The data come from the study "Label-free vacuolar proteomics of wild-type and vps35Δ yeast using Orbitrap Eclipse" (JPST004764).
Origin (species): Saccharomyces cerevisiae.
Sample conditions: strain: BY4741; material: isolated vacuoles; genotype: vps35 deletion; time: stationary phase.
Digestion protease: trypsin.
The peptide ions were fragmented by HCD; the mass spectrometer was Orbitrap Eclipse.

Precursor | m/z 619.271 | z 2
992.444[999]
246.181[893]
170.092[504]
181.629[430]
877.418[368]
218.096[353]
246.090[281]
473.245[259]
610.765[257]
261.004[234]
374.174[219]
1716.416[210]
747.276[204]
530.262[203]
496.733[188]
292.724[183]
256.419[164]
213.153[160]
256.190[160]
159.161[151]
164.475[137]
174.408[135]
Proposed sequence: NMDGDTKDDVK [70%]
Neutral mass: 1236.527 Da
Ion assignments:
992.444,y9
246.181,y2
877.418,y8
218.096,a2
246.090,b2
610.765,prec-NH3(2+)
496.733,y9(2+)